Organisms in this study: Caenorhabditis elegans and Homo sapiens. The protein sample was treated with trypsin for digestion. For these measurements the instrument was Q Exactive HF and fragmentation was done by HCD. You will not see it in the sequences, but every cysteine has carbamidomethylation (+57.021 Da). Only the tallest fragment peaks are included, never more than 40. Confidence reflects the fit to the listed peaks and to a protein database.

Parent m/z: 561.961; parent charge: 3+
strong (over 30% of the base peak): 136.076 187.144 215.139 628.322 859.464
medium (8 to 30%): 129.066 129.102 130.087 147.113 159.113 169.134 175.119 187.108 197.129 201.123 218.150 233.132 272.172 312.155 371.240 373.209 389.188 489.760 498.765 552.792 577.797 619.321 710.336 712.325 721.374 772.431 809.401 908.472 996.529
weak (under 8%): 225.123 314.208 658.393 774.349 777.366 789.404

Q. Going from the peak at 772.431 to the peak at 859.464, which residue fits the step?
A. The separation is 87.033, consistent with serine (S) at residue mass 87.032.

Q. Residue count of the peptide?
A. It has 16 residues.

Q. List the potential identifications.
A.
1. EISVTSAHSNSSLPVR (prob. 99%)

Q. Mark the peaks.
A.
m/z 159.11: int SV-CO
m/z 169.13: int PV-CO
m/z 175.12: y1
m/z 187.11: int SV
m/z 197.13: int PV
m/z 201.12: int IS
m/z 215.14: a2
m/z 225.12: b2-H2O
m/z 312.16: b3-H2O
m/z 371.24: y3
m/z 489.76: y9-H2O++
m/z 498.77: y9++
m/z 577.80: y11++
m/z 619.32: y12-H2O++
m/z 628.32: y12++
m/z 658.39: y6
m/z 721.37: y14++
m/z 772.43: y7
m/z 859.46: y8
m/z 996.53: y9

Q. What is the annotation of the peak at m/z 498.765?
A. At m/z 498.765 the ion is y9++, which denotes the last 9 residues (HSNSSLPVR), charge 2+.